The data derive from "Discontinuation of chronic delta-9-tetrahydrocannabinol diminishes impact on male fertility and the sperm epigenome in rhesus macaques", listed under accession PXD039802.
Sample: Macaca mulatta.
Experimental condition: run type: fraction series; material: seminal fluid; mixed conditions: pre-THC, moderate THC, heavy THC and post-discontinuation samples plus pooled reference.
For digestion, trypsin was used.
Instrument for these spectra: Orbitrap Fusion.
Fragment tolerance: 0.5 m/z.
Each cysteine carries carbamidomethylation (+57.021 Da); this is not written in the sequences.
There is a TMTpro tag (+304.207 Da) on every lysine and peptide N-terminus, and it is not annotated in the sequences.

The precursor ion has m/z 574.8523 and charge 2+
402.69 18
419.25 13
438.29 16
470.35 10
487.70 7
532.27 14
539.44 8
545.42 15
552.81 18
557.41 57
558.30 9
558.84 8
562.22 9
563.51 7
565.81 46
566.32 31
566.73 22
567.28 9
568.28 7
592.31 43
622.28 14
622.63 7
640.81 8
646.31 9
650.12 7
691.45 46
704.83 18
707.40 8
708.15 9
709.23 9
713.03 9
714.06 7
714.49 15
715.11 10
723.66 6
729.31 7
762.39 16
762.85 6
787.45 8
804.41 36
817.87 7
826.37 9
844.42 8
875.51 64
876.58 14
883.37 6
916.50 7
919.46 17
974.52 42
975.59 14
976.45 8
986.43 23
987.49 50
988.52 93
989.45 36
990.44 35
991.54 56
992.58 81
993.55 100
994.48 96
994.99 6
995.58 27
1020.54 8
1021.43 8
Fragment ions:
mz,ion
557.41,y5
787.45,y7 +TE
592.31,b3 +GTE
691.45,b4 +V
804.41,b5 +L
875.51,b6 +A
974.52,b7 +V
565.81,prec-18(2+)
558.30,y5+i
876.58,b6+i
975.59,b7+i
Peptide: GTEVLAVR (99%)
PTMs: only the fixed ones
Molecular formula: C44[13C]7H90N12[15N]2O15
Calculated mass: 1147.6886 Da
Precursor error: +1.3 ppm
Observed mass: 1147.690 Da
Order taken from the database: T2-E3